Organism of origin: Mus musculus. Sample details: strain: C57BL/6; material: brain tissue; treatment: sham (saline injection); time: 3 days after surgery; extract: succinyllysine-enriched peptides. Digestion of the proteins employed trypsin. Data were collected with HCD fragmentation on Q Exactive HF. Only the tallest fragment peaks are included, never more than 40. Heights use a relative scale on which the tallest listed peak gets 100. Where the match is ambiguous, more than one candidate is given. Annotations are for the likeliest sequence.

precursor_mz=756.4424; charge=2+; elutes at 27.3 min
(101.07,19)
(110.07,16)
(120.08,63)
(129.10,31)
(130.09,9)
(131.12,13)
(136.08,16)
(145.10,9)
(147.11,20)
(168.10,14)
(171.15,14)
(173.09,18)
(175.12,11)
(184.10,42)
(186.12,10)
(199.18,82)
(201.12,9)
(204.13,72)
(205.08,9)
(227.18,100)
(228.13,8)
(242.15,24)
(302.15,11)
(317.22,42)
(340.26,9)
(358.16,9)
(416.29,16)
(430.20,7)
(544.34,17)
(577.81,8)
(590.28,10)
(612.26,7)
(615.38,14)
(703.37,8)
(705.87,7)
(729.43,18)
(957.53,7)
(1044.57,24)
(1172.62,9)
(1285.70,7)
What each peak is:
y1 +K 147.11
y2 +G 204.13
y3 +I 317.22
y4 +V 416.29
y6 +GA 544.34
y7 +A 615.38
y8 +N 729.43
y9 +K[Succinyl] 957.53
y10 +S 1044.57
y11 +Q 1172.62
y12 +L 1285.70
b2 +IL 227.18
b3 +L 340.26
y1-H2O 129.10
y1-NH3 130.09
y2-H2O 186.12
y11-H2O^2 577.81
a2 199.18
internal-GAV 228.13
internal-LQ 242.15
immonium Q 101.07
Proposed sequence: ILLQSK[Succinyl]NAGAVIGK [0.99]
Theoretical neutral mass: 1510.8719 Da | Precursor error: -1.1 ppm | Intensity explained: 65% | Bonds covered: 11 of 13 | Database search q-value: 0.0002 | Protein: Heterogeneous nuclear ribonucleoprotein K (Hnrnpk, P61979) | Location: 47-60 | Protein's organism: Mus musculus | Order not shown by the fragments: G9-A10